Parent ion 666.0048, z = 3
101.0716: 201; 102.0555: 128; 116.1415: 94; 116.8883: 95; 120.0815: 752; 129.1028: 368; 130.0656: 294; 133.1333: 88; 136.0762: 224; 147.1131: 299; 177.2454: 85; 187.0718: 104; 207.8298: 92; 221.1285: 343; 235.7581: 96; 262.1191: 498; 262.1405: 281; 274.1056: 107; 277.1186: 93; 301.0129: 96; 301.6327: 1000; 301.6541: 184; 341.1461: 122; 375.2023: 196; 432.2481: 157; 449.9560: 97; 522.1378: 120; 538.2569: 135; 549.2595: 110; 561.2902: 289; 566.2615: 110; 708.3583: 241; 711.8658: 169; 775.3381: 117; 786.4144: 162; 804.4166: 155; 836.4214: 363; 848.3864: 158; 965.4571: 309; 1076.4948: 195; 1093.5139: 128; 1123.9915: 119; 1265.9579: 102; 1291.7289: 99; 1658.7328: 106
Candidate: FNLLTAGSVQEGAFEGLDK, probability 0.99
Modified residues: none | Calculated monoisotopic mass: 1994.9949 Da | Error: -1.2 ppm | Share of listed intensity explained: 54% | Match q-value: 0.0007 | Order taken from the database: F1-N2, L4-S8, G12-A13, G16-L17
Fragment ions:
- Imm-Q, 101.07
- Imm-E, 102.06
- Imm-F, 120.08
- y1-18, 129.10
- y1, 147.11
- EG internal, 187.07
- b2, 262.12
- y2, 262.14
- FE internal, 277.12
- b3, 375.20
- y4, 432.25
- y10-18^2, 538.26
- y5, 561.29
- y6, 708.36
- b8-18, 786.41
- b8, 804.42
- y8, 836.42
- y9, 965.46
- y10-17, 1076.49
- y10, 1093.51

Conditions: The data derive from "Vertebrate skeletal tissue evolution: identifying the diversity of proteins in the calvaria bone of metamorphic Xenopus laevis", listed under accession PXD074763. Origin (species): Xenopus laevis. Conditions of this sample: material: calvaria bone (frontoparietal); time: stage NF60 (metamorphic tadpole). Proteins were subjected to digestion with trypsin. Spectrometer: Q Exactive HF-X. Fragment peaks have been charge-reduced to 1+ wherever their charge could be determined.